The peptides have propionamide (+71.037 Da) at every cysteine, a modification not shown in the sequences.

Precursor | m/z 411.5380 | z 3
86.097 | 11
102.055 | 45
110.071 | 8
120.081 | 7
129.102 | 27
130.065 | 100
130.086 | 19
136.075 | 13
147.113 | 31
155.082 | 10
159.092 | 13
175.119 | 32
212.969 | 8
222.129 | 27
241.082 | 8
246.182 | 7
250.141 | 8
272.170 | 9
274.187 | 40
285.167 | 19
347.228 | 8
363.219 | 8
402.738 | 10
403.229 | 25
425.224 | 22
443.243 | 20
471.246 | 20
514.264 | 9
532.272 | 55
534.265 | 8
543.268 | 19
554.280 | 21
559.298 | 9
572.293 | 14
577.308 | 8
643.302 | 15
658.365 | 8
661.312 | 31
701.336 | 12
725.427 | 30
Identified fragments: Imm-E = 102.055 | Imm-W = 159.092 | y1 = 175.119 | y2 = 274.187 | b2 = 285.167 | y3 = 403.229 | b3 = 471.246 | y4-H2O = 514.264 | y4 = 532.272 | b4-H2O = 554.280 | b4 = 572.293 | y5-H2O = 643.302 | y5 = 661.312 | b5 = 701.336
Peptide call: RQWTEEEVR
ID confidence: near certain, 99%
Modified residues: none
Formula: C52H81N17O18
Precursor error: -1.9 ppm
Cleavages seen: 7 of 8
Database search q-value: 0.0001
Organism: Bos taurus
Neutral mass: 1231.592 Da

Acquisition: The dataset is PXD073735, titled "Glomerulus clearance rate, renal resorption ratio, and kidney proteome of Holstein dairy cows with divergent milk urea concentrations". Derived from Bos taurus. The sample: strain: German Holstein; material: kidney cortex and medulla; medium: total mixed ration, 15% crude protein. Enzymatic digestion was performed using trypsin. Note that the instrument was Q Exactive HF.